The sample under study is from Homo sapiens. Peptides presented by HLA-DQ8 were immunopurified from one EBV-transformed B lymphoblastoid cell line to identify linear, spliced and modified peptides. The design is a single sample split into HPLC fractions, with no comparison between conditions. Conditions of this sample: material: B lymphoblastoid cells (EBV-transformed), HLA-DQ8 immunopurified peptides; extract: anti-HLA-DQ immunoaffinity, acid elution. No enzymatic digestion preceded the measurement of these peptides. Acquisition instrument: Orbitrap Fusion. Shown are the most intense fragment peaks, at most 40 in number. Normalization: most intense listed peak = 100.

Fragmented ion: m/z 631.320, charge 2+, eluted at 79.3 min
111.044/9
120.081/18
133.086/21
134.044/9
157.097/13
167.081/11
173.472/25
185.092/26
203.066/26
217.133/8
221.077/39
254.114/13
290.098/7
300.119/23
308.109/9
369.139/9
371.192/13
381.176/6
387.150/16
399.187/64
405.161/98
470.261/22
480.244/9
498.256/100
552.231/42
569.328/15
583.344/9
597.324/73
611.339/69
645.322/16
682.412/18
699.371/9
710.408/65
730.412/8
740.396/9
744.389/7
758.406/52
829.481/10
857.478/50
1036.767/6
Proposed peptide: VPSDVVIFPSSD
Confidence: 0.99
Modified residues: none
Chemical formula: C57H88N12O20
Matched intensity: 81%
Backbone bonds with an ion: 8 of 11
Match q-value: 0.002
Source protein: Lysosomal alpha-mannosidase (MAN2B1, O00754)
Position in protein: 545-556
Organism: Homo sapiens
Measured neutral mass: 1260.625 Da
Residues the ladder does not order: V1-D4
Peak assignments: y1 = 134.04, y2 = 221.08, y3 = 308.11, y4 = 405.16, y5 = 552.23, b4 = 399.19, b5 = 498.26, b6 = 597.32, b7 = 710.41, b8 = 857.48, y2-H2O = 203.07, y3-H2O = 290.10, y4-H2O = 387.15, b4-H2O = 381.18, b5-H2O = 480.24, a4 = 371.19, a5 = 470.26, a6 = 569.33, a7 = 682.41, a8 = 829.48, int(PS-CO) = 157.10, int(PS-H2O) = 167.08, int(PS) = 185.09, int(PSD) = 300.12, int(PSDVVI) = 611.34, immonium F = 120.08